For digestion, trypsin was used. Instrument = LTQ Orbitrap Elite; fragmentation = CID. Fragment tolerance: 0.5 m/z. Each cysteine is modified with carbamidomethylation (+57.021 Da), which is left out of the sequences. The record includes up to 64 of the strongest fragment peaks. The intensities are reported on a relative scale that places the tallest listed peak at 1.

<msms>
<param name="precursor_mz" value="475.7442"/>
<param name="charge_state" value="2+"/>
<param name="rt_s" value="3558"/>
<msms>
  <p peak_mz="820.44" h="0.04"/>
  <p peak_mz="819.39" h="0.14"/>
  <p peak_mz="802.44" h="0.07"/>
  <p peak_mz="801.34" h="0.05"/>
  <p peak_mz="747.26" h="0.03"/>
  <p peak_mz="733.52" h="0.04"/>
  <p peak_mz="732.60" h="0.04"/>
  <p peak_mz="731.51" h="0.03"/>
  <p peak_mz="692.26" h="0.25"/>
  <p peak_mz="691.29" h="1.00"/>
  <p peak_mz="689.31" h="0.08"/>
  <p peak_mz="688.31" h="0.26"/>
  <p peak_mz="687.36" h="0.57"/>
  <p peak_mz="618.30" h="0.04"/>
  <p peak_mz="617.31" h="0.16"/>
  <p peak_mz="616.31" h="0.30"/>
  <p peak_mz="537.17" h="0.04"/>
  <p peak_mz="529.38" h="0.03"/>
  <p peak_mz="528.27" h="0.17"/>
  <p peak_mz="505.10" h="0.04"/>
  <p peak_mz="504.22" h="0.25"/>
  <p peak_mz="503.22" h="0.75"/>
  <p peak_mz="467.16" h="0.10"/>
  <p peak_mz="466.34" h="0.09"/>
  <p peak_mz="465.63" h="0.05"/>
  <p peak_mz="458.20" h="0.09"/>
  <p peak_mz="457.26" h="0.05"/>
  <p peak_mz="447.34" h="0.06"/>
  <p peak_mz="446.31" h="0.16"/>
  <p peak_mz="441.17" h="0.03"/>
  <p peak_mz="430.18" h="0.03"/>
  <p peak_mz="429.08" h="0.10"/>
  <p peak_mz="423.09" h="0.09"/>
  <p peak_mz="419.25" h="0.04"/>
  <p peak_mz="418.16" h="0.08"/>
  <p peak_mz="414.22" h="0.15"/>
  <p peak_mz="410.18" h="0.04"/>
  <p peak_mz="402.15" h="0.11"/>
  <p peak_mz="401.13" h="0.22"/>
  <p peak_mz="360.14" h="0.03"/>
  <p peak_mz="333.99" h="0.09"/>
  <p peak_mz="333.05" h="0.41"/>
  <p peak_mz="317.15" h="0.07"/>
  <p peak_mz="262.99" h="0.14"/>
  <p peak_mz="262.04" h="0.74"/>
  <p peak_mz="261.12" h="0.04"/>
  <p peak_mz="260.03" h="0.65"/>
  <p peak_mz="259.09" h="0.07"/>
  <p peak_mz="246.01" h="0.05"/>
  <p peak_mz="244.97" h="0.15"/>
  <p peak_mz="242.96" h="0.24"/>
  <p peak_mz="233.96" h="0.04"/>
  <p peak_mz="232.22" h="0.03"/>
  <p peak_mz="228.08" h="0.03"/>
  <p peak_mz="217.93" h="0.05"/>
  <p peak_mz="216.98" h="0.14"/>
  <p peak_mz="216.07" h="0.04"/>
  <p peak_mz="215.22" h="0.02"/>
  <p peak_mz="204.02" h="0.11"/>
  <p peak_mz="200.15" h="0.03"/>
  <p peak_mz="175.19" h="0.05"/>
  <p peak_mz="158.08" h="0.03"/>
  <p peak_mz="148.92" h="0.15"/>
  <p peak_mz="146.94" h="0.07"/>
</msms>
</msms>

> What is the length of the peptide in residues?
Its length is 8 residues.

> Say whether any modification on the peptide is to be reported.
None to report.

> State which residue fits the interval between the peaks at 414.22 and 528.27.
For a gap of 114.05, the match is asparagine (N), with residue mass 114.04.

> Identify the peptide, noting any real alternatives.
MQYNPLGK (prob. 99%)

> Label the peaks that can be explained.
ion	m/z
y6	691.29
b2	260.03
y6 isotope	692.26
b2-NH3	242.96
y5	528.27
y4	414.22
y7	819.39
y2	204.02
b3	423.09
y1	146.94
y7-NH3	802.44
y3	317.15
y7-H2O	801.34
b4	537.17
y7 isotope	820.44
y7++	410.18
b6	747.26
y5 isotope	529.38

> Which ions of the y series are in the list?
y1, y2, y3, y4, y5, y6 and y7.

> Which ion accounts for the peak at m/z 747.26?
m/z 747.26 is assigned as b6, that is, the first 6 residues (MQYNPL), charge 1+.

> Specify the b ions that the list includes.
b2, b3, b4 and b6.

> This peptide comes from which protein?
1-deoxyxylulose-5-phosphate synthase YajO (yajO, P77735), residues 1 to 8.